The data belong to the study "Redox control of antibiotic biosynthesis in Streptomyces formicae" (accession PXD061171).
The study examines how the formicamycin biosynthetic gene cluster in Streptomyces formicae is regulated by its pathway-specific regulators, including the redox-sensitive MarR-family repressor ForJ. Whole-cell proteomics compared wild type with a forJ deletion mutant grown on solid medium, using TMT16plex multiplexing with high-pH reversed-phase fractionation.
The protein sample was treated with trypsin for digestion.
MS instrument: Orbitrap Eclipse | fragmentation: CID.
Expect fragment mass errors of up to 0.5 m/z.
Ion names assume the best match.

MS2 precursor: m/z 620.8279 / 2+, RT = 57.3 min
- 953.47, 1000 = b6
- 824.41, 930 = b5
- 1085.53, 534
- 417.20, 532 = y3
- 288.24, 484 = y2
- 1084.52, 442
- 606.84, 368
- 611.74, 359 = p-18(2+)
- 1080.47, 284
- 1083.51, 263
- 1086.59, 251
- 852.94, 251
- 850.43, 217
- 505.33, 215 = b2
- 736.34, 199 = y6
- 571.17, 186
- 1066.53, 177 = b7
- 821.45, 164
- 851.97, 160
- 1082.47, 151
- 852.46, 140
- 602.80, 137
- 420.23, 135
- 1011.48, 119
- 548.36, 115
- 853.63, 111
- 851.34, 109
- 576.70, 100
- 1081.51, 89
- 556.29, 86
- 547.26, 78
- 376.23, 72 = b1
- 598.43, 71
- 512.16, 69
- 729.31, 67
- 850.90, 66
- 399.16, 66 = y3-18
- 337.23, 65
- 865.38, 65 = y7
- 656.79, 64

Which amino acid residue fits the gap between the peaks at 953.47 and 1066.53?
Observed difference: 113.06. Matching residue: leucine or isoleucine (L/I). Residue mass: 113.08.

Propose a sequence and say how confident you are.
(+304.21)-AEFGDELR
Chance of being right: 0.99

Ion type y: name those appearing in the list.
y2, y3, y6 and y7.

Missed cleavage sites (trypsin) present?
None were missed.

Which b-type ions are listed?
b1, b2, b5, b6 and b7.

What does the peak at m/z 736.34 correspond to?
At m/z 736.34 the ion is y6, which denotes the last 6 residues (FGDELR), charge 1+.